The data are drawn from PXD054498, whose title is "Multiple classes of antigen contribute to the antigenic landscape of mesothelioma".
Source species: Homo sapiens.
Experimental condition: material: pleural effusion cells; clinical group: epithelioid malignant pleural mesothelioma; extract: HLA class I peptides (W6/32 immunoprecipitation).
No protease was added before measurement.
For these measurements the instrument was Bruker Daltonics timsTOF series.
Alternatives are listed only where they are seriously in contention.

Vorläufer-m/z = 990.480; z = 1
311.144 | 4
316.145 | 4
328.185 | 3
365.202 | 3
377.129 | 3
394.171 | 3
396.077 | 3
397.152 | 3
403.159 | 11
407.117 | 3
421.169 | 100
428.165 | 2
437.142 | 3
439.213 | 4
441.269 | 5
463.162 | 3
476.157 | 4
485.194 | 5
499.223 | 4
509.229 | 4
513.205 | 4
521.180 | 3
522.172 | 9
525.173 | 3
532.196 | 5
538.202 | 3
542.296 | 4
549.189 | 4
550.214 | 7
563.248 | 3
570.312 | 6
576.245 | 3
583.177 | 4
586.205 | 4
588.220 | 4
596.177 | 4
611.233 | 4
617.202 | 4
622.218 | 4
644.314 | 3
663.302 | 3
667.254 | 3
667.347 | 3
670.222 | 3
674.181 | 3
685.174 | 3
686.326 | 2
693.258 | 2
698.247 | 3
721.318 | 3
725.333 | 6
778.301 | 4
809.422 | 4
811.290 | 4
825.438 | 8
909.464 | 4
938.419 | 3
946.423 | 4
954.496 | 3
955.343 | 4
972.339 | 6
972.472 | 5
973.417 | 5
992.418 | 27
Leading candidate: LVDLEPGTM(+15.99) [confident]
Chemical formula: C42H71N9O16S
Calculated mass: 989.4739 Da
Intensity explained: 44%
Cleavages seen: 6 of 8
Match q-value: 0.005
Stretches of unproven order: L1-V2, G7-T8
Annotation:
y4	421.169
y4-H2O	403.159
b8	825.438
y5	550.214
b5	570.312
precursor-H2O	972.472
b4	441.269
precursor-NH3	973.417
y5-H2O	532.196
y7	778.301
b6	667.347
b3	328.185
y6	663.302